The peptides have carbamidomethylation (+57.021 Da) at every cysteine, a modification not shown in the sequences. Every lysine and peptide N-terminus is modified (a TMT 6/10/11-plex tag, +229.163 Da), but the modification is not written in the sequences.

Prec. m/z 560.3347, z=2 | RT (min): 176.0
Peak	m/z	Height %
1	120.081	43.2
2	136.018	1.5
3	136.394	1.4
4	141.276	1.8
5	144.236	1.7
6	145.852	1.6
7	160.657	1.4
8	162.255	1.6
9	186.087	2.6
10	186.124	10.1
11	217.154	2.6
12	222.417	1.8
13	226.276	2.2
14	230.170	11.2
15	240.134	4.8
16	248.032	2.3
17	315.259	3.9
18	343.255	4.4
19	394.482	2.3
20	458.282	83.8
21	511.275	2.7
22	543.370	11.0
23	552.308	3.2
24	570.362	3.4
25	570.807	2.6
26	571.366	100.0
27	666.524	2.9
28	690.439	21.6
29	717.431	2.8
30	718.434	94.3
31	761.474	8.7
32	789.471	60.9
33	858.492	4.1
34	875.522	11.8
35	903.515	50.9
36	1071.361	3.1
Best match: LDLFANVV - near certain, 99%
Modifications: only the fixed ones; Peptide ends: one end was not made by the enzyme
Ions assigned:
mz,ion
120.081,imm. F
186.087,int. AN
217.154,y2
230.170,tag ion
315.259,a1
343.255,b1
458.282,b2
543.370,a3
571.366,b3
690.439,a4
718.434,b4
761.474,a5
789.471,b5
875.522,a6
903.515,b6

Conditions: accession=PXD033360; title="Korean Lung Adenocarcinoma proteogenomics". The sample originates from Homo sapiens. Recorded for this sample: material: lung tissue; clinical group: never-smoker lung adenocarcinoma without EGFR or ALK alteration; extract: tryptic peptides, high-pH reversed-phase fraction, global proteome; fraction: 12. Protease used: trypsin. Precursors were fragmented using HCD; instrument: Q Exactive.